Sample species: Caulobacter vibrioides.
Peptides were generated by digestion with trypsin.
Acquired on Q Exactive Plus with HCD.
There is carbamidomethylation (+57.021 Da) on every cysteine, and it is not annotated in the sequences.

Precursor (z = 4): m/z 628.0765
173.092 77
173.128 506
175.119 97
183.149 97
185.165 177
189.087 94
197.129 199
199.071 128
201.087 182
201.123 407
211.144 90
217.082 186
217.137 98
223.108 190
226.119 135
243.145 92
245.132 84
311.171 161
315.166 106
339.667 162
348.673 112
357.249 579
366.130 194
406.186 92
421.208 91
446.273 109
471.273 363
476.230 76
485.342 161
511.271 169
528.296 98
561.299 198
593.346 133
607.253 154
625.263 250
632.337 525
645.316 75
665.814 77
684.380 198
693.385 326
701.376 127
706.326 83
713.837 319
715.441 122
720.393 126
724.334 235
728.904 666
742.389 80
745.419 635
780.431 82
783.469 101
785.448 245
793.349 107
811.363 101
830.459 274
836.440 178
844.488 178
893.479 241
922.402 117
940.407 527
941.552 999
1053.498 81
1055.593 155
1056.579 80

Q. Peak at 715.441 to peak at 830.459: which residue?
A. The observed gap, 115.018, agrees with the residue mass of aspartate (D), 115.027.

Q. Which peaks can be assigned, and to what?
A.
| m/z | ion |
|---|---|
| 357.249 | y3 |
| 485.342 | y4 |
| 715.441 | y6 |
| 830.459 | y7 |
| 593.346 | y10^2 |
| 693.385 | y12^2 |
| 728.904 | y13^2 |
| 785.448 | y14^2 |
| 893.479 | y16^2 |
| 625.263 | b5 |
| 724.334 | b6 |
| 811.363 | b7 |
| 406.186 | b7^2 |
| 940.407 | b8 |
| 1053.498 | b9 |
| 684.380 | y12-H2O^2 |
| 720.393 | y13-NH3^2 |
| 607.253 | b5-H2O |
| 706.326 | b6-H2O |
| 793.349 | b7-H2O |
| 922.402 | b8-H2O |

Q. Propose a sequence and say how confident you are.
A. KFDM[+15.9949]SVSELAEANKLDTEKPLK
ID confidence: almost certain
Probable second peptide in the scan: SLNPVIADVTAR, charge 2, m/z 628.35; its peaks: y1 175.119, b2 201.123, b3 315.166, y4 446.273, y5 561.299, y6 632.337, y7 745.419, y8 844.488